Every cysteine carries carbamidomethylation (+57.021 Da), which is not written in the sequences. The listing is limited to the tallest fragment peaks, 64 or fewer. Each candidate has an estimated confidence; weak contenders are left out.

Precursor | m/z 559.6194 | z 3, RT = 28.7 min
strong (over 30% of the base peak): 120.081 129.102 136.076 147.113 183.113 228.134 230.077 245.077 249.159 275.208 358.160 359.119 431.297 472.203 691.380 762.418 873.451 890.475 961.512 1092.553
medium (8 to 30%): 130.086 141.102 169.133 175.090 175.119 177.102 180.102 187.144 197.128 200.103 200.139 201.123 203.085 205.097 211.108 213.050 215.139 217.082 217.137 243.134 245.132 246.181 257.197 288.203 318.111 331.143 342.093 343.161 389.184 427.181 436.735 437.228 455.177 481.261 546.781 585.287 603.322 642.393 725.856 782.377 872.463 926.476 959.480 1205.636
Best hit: INDEIMAQAMEGVKK
Match probability: 99%
Formula: C70H121N19O24S2
Theoretical neutral mass: 1675.8273 Da
Intensity explained: 73%
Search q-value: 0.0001
Order not shown by the fragments: M10-E11, G12-V13
Peak labels: y1-H2O = 129.102 | y1-NH3 = 130.086 | y1 = 147.113 | int MA-CO = 175.090 | int AQ = 200.103 | a2 = 200.139 | int MA = 203.085 | b2-NH3 = 211.108 | int EI-CO = 215.139 | int DE-CO = 217.082 | int IM-CO = 217.137 | b2 = 228.134 | int ND = 230.077 | int EI = 243.134 | int DE = 245.077 | int IM = 245.132 | y2-H2O = 257.197 | y2 = 275.208 | int MEG = 318.111 | int MAQ = 331.143 | b3 = 343.161 | int DEI = 358.160 | int NDE = 359.119 | y4 = 431.297 | y8-H2O 2+ = 436.735 | y8-NH3 2+ = 437.228 | b4-NH3 = 455.177 | b4 = 472.203 | y9 2+ = 481.261 | y10 2+ = 546.781 | b5 = 585.287 | y11 2+ = 603.322 | y6 = 691.380 | y7 = 762.418 | y14 2+ = 782.377 | y8-H2O = 872.463 | y8-NH3 = 873.451 | y8 = 890.475 | y9 = 961.512 | y10 = 1092.553 | y11 = 1205.636

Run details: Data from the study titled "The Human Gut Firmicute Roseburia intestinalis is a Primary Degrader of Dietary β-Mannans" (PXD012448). Source organism: Roseburia intestinalis L1-82. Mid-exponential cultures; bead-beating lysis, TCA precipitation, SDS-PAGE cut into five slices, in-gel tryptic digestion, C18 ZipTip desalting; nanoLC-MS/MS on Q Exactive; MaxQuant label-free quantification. The enzyme used for digestion was trypsin. Acquired on Q Exactive with HCD.